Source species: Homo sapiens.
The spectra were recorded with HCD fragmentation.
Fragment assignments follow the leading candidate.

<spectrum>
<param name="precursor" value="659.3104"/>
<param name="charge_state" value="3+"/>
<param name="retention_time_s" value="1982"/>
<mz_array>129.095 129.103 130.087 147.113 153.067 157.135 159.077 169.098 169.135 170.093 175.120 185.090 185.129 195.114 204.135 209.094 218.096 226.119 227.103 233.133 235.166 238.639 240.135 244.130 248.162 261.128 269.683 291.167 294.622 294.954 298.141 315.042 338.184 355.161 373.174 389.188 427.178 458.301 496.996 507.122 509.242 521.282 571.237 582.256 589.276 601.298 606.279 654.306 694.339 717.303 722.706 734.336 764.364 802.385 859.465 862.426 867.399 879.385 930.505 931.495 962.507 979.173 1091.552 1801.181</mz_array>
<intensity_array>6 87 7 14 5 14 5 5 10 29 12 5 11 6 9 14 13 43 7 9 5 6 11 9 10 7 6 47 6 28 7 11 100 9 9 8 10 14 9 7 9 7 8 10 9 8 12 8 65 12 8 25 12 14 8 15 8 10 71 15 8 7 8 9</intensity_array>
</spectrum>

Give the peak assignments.
y1 = 147.11; y2 = 204.14; y3 = 291.17; y6 = 606.28; y7 = 734.34; y8 = 862.43; y13²⁺ = 694.34; y15²⁺ = 802.39; b2 = 244.13; b3 = 373.17; y1-H2O = 129.10; y1-NH3 = 130.09; y7-NH3 = 717.30; b2-H2O = 226.12; b2-NH3 = 227.10; b3-H2O = 355.16; b5-H2O = 571.24; int. EPA = 298.14

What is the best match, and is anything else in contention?
DKESEPAEEVKQEADSGK
Confidence in the match: secure
Also possible: none close